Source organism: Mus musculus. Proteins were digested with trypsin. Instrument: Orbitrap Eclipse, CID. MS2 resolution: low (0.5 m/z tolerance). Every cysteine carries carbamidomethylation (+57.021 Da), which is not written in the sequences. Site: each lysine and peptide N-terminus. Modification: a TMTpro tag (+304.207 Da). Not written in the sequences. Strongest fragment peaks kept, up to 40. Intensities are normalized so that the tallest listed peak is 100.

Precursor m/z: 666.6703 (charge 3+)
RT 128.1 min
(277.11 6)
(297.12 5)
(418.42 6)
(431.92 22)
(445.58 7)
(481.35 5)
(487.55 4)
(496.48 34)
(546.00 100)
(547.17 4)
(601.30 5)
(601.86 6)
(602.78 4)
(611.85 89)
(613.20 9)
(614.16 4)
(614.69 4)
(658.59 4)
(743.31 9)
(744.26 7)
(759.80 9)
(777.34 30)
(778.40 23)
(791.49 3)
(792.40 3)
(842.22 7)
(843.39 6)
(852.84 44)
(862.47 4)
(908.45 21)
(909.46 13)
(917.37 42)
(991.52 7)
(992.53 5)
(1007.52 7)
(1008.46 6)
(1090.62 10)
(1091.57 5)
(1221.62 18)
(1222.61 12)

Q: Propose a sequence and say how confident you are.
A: ITGTNAEVMPAQWEF
Probability correct: 0.99

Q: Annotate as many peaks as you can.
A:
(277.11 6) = y2-H2O
(297.12 5) = unknown
(418.42 6) = b1
(431.92 22) = b6++
(445.58 7) = unknown
(481.35 5) = y3
(487.55 4) = unknown
(496.48 34) = b7++
(546.00 100) = b8++
(547.17 4) = unknown
(601.30 5) = unknown
(601.86 6) = unknown
(602.78 4) = unknown
(611.85 89) = unknown
(613.20 9) = unknown
(614.16 4) = unknown
(614.69 4) = unknown
(658.59 4) = unknown
(743.31 9) = unknown
(744.26 7) = unknown
(759.80 9) = b12++
(777.34 30) = y6
(778.40 23) = unknown
(791.49 3) = b5
(792.40 3) = unknown
(842.22 7) = unknown
(843.39 6) = unknown
(852.84 44) = b13++
(862.47 4) = b6
(908.45 21) = y7
(909.46 13) = y7 13C
(917.37 42) = b14++
(991.52 7) = b7
(992.53 5) = b7 13C
(1007.52 7) = y8
(1008.46 6) = y8 13C
(1090.62 10) = b8
(1091.57 5) = b8 13C
(1221.62 18) = b9
(1222.61 12) = b9 13C